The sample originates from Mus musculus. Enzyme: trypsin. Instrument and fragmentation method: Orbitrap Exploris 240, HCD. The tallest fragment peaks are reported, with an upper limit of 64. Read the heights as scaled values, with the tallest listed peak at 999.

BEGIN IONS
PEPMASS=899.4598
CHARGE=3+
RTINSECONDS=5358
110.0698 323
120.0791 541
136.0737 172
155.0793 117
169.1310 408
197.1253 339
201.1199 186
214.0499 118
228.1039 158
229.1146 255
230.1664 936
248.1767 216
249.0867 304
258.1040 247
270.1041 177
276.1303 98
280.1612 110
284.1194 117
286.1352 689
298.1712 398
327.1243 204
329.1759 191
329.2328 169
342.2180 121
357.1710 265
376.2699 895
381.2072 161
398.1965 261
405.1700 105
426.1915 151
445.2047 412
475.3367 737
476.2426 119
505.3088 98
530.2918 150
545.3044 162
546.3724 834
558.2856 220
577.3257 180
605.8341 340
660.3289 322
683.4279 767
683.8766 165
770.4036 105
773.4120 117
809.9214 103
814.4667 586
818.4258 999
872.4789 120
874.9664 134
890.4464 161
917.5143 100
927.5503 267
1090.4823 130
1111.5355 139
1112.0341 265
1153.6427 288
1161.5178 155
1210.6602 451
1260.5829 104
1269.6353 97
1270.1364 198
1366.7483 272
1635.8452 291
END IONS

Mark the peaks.
376.27  y1
475.34  y2
546.37  y3
683.43  y4
342.22  y4++
814.47  y5
927.55  y6
1153.64  y8
577.33  y8++
1210.66  y9
605.83  y9++
1366.75  y11
683.88  y11++
1635.85  y14
818.43  y14++
874.97  y15++
229.11  b2
286.14  b3
357.17  b4
201.12  a2
329.18  a4
155.08  PG internal
169.13  PV-CO internal
197.13  PV internal
249.09  TM(ox) internal
258.10  EGA internal
270.10  PGD internal
276.13  GAF internal
280.16  PVT-H2O internal
284.12  GPE internal
298.17  PVT internal
327.12  PGDG internal
405.17  EGAF internal
426.19  PGDGV internal
445.20  PVTM(ox) internal
558.29  PVTM(ox)L internal
110.07  imm H
120.08  imm F
230.17  tag ion

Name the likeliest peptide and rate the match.
VEGAFPVTM(ox)LPGDGVGPELMHAVK(tmt) 95%

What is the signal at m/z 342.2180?
At m/z 342.2180 the ion is y4++, which denotes the last 4 residues (HAVK), charge 2+.

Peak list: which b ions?
b2, b3 and b4.

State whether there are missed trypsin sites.
No, none.

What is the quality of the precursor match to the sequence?
Theory gives m/z 899.4712; the error is then -12.6 ppm.